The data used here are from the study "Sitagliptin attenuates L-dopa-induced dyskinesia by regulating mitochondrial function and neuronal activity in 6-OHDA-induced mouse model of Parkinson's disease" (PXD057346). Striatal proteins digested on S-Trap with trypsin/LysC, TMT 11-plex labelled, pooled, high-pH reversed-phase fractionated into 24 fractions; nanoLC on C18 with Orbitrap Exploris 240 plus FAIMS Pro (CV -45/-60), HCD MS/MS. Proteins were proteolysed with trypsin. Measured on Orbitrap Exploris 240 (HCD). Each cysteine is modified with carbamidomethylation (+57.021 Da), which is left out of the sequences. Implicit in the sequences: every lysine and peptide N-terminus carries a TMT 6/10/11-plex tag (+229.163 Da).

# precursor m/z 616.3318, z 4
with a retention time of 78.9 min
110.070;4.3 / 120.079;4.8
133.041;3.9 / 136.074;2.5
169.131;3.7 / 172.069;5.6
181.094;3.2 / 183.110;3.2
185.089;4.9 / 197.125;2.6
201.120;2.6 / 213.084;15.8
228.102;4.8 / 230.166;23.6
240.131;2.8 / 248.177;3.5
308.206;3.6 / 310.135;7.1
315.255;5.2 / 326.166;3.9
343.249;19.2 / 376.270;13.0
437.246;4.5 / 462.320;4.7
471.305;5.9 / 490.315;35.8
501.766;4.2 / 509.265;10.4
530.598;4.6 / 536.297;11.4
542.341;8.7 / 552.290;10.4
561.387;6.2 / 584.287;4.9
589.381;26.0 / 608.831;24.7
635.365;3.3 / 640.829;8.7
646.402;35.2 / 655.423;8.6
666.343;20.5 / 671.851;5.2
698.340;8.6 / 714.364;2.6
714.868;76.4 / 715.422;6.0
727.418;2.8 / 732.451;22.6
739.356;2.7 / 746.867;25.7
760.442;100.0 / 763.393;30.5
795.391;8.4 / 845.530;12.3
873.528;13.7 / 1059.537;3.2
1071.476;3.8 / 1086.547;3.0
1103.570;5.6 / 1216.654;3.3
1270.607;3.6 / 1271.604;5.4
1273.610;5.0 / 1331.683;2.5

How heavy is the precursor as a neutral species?
Using (m/z − 1.00728) × 4, the mass is 2461.298 Da.

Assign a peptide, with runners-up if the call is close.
{"LFVGNLPPDITEEEM(+15.99)RK": "99%"}

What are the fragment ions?
y1 +K at 376.270, y7++ at 584.287, y8++ +I at 640.829, y9++ +D at 698.340, y10++ +P at 746.867, y11++ +P at 795.391, y11+++ at 530.598, b1 +L at 343.249, b2 +F at 490.315, b3 +V at 589.381, b4 +G at 646.402, b5 +N at 760.442, b6 +L at 873.528, y7-CH4SO at 1103.570, y7-CH4SO++ at 552.290, y8-CH4SO at 1216.654, y8-CH4SO++ at 608.831, y9-CH4SO at 1331.683, y9-CH4SO++ at 666.343, y10-CH4SO++ at 714.868, y11-CH4SO++ at 763.393, a1 at 315.255, a2 at 462.320, a3 at 561.387, a5 at 732.451, a6 at 845.530, internal-GN at 172.069, internal-PD-CO at 185.089, internal-PD at 213.084, internal-PPD at 310.135, internal-PDI at 326.166, immonium F at 120.079, whole tag at 230.166